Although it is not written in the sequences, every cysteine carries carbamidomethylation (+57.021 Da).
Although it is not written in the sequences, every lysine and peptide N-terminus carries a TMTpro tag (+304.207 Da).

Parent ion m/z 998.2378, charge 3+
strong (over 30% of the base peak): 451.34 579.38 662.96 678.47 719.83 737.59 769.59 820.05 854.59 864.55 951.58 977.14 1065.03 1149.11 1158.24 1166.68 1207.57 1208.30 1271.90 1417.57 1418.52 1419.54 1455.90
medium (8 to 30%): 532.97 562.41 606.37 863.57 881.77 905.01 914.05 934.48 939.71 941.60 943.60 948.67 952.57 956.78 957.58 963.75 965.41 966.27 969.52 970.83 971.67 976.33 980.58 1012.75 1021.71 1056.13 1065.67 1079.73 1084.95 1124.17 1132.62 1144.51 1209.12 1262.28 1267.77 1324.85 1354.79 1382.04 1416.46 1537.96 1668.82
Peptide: KPTEFIGGVTSTSQSWVQK
Certainty: secure, 99%
Calculated mass: 2991.6851 Da | Precursor error: +2.2 ppm | Share of listed intensity explained: 65% | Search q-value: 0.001 | Source protein: Band 4.1-like protein 3 (EPB41L3, Q9Y2J2) | Residues: 807-825 | Stretches of unproven order: P2-E4, G7-V9
Annotation: [(769.59, "b(9)^2+"), (820.05, "b(10)^2+"), (1207.57, "b(17)^2+"), (1271.90, "b(18)^2+"), (951.58, "y(5)"), (678.47, "y(3)"), (1158.24, "b(16)^2+"), (737.59, "b(1)"), (579.38, "y(2)"), (662.96, "b(6)^2+"), (1166.68, "y(7)"), (854.59, "b(11)-H2O^2+"), (1149.11, "b(16)-H2O^2+"), (1065.03, "b(15)^2+"), (864.55, "y(4)"), (451.34, "y(1)"), (1455.90, "y(10)"), (905.01, "b(12)-H2O^2+"), (562.41, "y(2)-NH3"), (957.58, "b(13)^2+"), (1056.13, "b(15)-H2O^2+"), (914.05, "b(12)^2+"), (1354.79, "y(9)"), (863.57, "b(11)^2+"), (1021.71, "b(14)^2+"), (1324.85, "b(6)"), (1012.75, "b(14)-H2O^2+"), (952.57, "y(5) iso1"), (1267.77, "y(8)"), (948.67, "b(13)-H2O^2+"), (606.37, "b(5)^2+"), (1537.96, "b(9)"), (1668.82, "y(13)"), (965.41, "y(15)^2+"), (1079.73, "y(6)"), (934.48, "y(5)-NH3"), (532.97, "b(4)^2+")]

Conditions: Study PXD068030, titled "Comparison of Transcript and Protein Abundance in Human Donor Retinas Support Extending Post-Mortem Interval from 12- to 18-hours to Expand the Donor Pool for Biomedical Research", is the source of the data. The sample was prepared from Homo sapiens. Experimental condition: material: retina (macular punch inferior to fovea); mixed in multiplex: post-mortem interval 12 h and 18 h, 7 donors; fraction: high pH fraction 40% acetonitrile. Proteolysis was carried out with trypsin. Acquisition: CID on Orbitrap Eclipse. Fragments were measured at unit resolution, so match them within 0.5 m/z.